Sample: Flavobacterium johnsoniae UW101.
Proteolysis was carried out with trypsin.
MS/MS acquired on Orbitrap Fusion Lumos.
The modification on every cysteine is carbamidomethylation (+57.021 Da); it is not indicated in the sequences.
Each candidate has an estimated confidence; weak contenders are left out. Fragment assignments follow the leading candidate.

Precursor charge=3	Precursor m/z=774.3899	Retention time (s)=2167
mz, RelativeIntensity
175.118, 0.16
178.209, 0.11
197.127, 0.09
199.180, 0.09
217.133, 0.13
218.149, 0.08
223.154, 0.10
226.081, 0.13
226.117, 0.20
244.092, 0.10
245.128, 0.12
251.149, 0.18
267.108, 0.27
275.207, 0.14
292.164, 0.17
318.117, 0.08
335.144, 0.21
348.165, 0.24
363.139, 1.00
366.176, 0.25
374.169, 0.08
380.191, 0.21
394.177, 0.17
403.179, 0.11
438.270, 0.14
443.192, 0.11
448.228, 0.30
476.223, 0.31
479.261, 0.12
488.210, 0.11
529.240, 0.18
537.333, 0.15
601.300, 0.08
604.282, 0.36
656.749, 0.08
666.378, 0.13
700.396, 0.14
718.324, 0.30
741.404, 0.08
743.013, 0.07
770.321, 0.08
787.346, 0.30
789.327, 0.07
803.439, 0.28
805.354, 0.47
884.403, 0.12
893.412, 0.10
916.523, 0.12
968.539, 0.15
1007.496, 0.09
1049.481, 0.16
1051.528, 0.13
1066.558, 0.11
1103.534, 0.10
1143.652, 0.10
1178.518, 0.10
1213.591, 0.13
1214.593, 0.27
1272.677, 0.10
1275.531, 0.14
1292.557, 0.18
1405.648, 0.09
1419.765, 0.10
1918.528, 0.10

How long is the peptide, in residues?
Length: 19 residues.

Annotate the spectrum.
275.207 [y2], 438.270 [y3], 537.333 [y4], 666.378 [y5], 803.439 [y6], 916.523 [y7], 1143.652 [y9], 1272.677 [y10], 1419.765 [y11], 226.081 [b2], 363.139 [b3], 476.223 [b4], 604.282 [b5], 718.324 [b6], 805.354 [b7], 403.179 [b7²⁺], 1049.481 [b9], 1178.518 [b10], 1292.557 [b11], 1405.648 [b12], 787.346 [b7-H2O], 394.177 [b7-H2O²⁺], 884.403 [b8-H2O], 443.192 [b8-NH3²⁺], 1275.531 [b11-NH3], 335.144 [a3], 448.228 [a4], 217.133 [PF-CO internal], 223.154 [HL-CO internal], 244.092 [EN internal], 245.128 [PF internal], 251.149 [HL internal], 267.108 [HE internal], 292.164 [YK internal], 348.165 [HEV-H2O internal], 366.176 [HEV internal], 374.169 [PFE internal], 380.191 [LHE internal], 479.261 [LHEV internal], 488.210 [PFEN internal], 529.240 [HEVY internal], 601.300 [PFENL internal]

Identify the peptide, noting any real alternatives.
  (pyro)-QNHLQNSPFENLLHEVYKK [very high]

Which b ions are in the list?
b2, b3, b4, b5, b6, b7, b9, b10, b11 and b12.

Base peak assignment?
The peak at m/z 363.139 is assigned to b3, which represents the first 3 residues (QNH), charge 1+.